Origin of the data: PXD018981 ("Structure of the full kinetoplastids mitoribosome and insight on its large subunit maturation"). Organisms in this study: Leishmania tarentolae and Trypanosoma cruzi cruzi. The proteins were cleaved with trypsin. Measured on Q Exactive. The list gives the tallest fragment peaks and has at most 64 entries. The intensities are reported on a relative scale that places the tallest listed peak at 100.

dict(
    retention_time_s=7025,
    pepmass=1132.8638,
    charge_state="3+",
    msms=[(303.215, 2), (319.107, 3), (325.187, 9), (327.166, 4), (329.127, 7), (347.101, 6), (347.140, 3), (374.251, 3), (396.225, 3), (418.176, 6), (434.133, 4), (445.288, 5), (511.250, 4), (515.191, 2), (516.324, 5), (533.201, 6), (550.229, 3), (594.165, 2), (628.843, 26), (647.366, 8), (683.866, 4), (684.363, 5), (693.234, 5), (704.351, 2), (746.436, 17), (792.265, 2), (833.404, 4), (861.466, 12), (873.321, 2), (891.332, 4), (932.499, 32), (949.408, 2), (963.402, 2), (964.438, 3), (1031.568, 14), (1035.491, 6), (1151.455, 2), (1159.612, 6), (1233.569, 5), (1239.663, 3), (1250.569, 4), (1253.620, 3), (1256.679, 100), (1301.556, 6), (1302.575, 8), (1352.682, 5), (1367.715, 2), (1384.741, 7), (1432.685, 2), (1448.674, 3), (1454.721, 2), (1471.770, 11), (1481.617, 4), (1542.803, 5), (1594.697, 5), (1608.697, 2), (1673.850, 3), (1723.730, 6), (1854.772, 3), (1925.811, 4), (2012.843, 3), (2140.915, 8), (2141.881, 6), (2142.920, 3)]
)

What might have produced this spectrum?
VSC(+57.02)ADC(+57.02)PTPYSKDIEMASQPQVADVMAAAKR
ID confidence: 99%

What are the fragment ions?
y12 at 1256.679; y9 at 932.499; y12++ at 628.843; y7 at 746.436; y10 at 1031.568; y8 at 861.466; y14 at 1471.770; int. PQV at 325.187; b19 at 2140.915; y6 at 647.366; b3-H2O at 329.127; y13 at 1384.741; b5 at 533.201; b15 at 1723.730; int. C(+57.02)AD at 347.101; b4 at 418.176; b14 at 1594.697; y4 at 445.288; y25++ at 1352.682; y5 at 516.324; y13-NH3++ at 684.363; y15 at 1542.803; b6 at 693.234; b8 at 891.332; y13-H2O++ at 683.866; int. PQVAD at 511.250; b17 at 1925.811; int. SC(+57.02)AD at 434.133; b13 at 1481.617; y3 at 374.251; b3 at 347.140; int. PQVA at 396.225; b18 at 2012.843; y23++ at 1253.620; y16 at 1673.850; y12-NH3 at 1239.663; int. SC(+57.02)A at 319.107; b16 at 1854.772; b17++ at 963.402; y13-NH3 at 1367.715; b8-H2O at 873.321; b5-H2O at 515.191; y2 at 303.215; b10 at 1151.455; y26++ at 1432.685

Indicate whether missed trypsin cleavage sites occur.
2 missed: after K12 and K30.